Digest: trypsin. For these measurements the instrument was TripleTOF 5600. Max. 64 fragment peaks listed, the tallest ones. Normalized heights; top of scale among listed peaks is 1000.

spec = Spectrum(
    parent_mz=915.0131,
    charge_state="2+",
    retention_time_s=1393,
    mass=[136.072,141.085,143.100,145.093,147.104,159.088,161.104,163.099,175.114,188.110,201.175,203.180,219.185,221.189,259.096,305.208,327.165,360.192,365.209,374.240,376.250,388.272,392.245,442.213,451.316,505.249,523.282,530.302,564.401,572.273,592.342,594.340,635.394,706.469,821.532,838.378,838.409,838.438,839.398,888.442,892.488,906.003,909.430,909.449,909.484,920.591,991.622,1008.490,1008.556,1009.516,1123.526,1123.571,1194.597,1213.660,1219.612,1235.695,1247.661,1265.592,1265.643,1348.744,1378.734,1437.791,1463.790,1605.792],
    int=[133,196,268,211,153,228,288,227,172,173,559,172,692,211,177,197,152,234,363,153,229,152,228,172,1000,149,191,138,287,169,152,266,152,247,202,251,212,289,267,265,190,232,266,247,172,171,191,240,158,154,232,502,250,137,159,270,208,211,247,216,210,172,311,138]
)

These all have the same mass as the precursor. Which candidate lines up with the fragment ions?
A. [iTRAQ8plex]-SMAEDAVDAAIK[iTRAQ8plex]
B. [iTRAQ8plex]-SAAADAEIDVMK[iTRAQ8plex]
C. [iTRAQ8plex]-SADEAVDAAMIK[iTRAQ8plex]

Option A: [iTRAQ8plex]-SMAEDAVDAAIK[iTRAQ8plex]. The number of matched b and y ions is 12 for A, 3 for B and 4 for C.

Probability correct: 0.99
Peak identities:
392.245	b1
451.316	y1
523.282	b2
564.401	y2
706.469	y4
838.378	b5
906.003	parent-H2O(2+)
909.430	b6
991.622	y7
1008.490	b7
1123.526	b8
1235.695	y9
1265.592	b10